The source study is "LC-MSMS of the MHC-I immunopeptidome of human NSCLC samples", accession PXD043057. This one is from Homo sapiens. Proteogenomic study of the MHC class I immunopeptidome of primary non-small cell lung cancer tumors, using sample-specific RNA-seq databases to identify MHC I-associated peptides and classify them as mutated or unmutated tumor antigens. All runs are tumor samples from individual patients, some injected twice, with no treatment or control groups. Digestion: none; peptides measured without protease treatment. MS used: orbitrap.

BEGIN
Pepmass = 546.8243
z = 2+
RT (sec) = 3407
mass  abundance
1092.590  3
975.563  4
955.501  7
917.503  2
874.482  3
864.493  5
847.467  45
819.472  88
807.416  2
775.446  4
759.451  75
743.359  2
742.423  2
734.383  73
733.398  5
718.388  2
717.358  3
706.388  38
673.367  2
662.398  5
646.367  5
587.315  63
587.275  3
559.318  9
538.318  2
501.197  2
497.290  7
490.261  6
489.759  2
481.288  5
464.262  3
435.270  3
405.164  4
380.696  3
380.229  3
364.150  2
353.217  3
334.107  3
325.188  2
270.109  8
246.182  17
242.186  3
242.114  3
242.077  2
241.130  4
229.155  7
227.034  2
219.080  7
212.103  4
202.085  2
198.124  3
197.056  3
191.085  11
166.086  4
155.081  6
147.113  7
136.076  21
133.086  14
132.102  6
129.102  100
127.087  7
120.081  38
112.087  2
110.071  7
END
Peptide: TRISEFLKV - 98%
Mods: none; Molecular formula: C50H85N13O14; Matched intensity: 50%; Source protein: Phosphatidylinositol-binding clathrin assembly protein (PICALM, Q13492); Species: Homo sapiens; Residues the ladder does not order: T1-E5
Peak labels: 112.087 is Imm-R-NH3; 120.081 is Imm-F; 229.155 is y(2)-NH3; 241.130 is b(2)-NH3; 246.182 is y(2); 364.150 is int SEF; 559.318 is a(5); 587.315 is b(5); 706.388 is a(6); 717.358 is b(6)-NH3; 734.383 is b(6); 819.472 is a(7); 847.467 is b(7); 975.563 is b(8)